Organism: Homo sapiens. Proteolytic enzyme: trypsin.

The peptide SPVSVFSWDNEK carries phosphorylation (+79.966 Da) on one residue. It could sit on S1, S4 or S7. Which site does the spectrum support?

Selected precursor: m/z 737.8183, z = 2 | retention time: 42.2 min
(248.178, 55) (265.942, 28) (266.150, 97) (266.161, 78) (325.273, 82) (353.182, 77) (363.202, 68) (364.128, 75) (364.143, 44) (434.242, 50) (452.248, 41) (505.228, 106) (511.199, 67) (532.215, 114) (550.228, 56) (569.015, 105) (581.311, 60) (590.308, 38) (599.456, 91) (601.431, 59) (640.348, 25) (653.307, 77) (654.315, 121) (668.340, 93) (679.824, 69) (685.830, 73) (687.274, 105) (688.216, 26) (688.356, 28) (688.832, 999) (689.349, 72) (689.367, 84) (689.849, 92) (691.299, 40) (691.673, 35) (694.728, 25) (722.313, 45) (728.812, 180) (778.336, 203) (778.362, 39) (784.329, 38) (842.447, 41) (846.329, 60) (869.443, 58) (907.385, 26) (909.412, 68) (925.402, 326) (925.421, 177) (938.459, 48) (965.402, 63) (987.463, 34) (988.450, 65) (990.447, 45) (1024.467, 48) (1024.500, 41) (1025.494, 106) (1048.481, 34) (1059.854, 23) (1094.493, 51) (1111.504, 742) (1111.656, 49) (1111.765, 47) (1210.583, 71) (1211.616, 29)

The modification must be on S1, not on S4, to fit b3 at 364.128, y11++ at 654.315 and y9 at 1111.504. The ions y6 at 778.336, y7 at 925.402 and y9 at 1111.504 fit S1 and not S7. S[Phospho]PVSVFSWDNEK, modified at S1.

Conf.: near certain, 99%
Marked peaks: {"505.228": "y4", "691.299": "y5", "778.336": "y6", "925.402": "y7", "1024.467": "y8", "1111.504": "y9", "1210.583": "y10", "654.315": "y11++", "364.128": "b3", "550.228": "b5", "784.329": "b7", "907.385": "y7-H2O", "1094.493": "y9-NH3", "266.150": "b3-H3PO4", "353.182": "b4-H3PO4", "452.248": "b5-H3PO4", "532.215": "b5-H2O", "987.463": "b9-H3PO4", "688.832": "parent-H3PO4++", "728.812": "parent-H2O++"}